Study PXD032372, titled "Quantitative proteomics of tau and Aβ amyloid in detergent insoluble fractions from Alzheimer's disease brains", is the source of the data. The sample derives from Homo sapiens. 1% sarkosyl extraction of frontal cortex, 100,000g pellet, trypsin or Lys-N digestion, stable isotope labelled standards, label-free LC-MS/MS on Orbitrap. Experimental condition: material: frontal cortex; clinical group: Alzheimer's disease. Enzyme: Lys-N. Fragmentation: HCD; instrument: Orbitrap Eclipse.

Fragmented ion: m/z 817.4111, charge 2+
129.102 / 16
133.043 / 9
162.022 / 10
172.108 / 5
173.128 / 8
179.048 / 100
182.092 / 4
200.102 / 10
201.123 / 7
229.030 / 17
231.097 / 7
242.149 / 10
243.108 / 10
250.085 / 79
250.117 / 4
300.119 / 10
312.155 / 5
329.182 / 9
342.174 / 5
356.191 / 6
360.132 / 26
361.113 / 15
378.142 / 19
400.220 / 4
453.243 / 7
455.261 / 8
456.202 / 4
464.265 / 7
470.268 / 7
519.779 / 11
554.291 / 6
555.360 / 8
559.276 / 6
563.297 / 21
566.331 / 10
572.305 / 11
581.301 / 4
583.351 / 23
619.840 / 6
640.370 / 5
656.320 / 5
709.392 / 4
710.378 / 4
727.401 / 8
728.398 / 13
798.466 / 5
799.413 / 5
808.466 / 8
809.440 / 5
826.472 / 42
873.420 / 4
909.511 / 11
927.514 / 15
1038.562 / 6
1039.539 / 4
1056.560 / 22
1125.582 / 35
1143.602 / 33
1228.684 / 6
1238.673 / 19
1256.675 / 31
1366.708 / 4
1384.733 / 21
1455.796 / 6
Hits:
  KVNQIGSVTESLQAC(cam): 0.75
  KVNQIGSVTESIQAC(cam): 0.20
Leucine and isoleucine cannot be told apart here.
Peak labels, taking the likeliest candidate:
179.048  y1
250.085  y2
826.472  b8
1125.582  b11-H2O
1143.602  b11
1256.675  b12
360.132  y3-H2O
583.351  b5
1056.560  b10
563.297  b11-H2O++
1384.733  b13
1238.673  b12-H2O
378.142  y3
361.113  y3-NH3
927.514  b9
728.398  b14++
519.779  b10-H2O++
572.305  b11++
909.511  b9-H2O
242.149  internal QI
200.102  internal QA
566.331  b5-NH3
243.108  internal NQ
329.182  internal SLQ
133.043  imm. C(cam)
455.261  b9-H2O++
727.401  b7
173.128  internal VT-CO
555.360  a5
808.466  b8-H2O
231.097  internal TE
470.268  b4
464.265  b9++
201.123  internal VT
453.243  b4-NH3
1455.796  b14
1038.562  b10-H2O
1228.684  a12
356.191  internal NQI
619.840  b12-H2O++
172.108  internal QA-CO
640.370  b6
809.440  b8-NH3
342.174  internal VNQ
1366.708  b13-H2O
710.378  b7-NH3
1039.539  b10-NH3
709.392  b7-H2O